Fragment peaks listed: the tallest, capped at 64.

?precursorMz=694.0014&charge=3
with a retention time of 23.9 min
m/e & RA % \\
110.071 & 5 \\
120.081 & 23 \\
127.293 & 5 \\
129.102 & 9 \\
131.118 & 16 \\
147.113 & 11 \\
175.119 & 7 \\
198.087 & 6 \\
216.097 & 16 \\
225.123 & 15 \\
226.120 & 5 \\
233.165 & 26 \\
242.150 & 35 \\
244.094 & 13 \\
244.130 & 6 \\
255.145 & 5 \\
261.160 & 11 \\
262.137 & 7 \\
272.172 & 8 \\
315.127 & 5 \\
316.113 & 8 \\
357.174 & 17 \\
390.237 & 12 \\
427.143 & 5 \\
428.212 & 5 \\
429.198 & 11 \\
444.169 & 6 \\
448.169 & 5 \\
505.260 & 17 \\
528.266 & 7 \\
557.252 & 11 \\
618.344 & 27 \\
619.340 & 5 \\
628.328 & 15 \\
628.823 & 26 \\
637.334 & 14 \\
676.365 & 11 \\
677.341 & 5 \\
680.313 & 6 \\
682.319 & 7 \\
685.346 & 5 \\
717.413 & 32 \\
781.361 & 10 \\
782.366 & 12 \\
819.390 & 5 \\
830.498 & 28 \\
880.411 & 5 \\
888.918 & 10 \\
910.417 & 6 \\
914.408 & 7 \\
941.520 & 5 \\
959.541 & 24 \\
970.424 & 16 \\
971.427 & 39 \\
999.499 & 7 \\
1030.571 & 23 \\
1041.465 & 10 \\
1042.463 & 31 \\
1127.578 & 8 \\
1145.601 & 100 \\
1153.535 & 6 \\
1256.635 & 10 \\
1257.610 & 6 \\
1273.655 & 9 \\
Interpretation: FLEEEQSLQ(deam)REREEEK (less likely) or FLEEEQ(deam)SLQREREEEK (less likely) or FLEEEQSLQREREEEK picked at isotope +1 (less likely)
Labelled peaks, taking the likeliest candidate: 120.081 (F immonium), 129.102 (y(1)-H2O), 147.113 (y(1)), 233.165 (a(2)), 261.160 (b(2)), 819.390 (y(6)), 910.417 (y(14)²⁺)

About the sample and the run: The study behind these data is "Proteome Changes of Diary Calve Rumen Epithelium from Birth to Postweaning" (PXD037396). organism=Bos taurus. Recorded for this sample: strain: Holstein; material: rumen epithelium. The peptides result from digestion with trypsin. Recorded with HCD fragmentation (instrument: Q Exactive HF).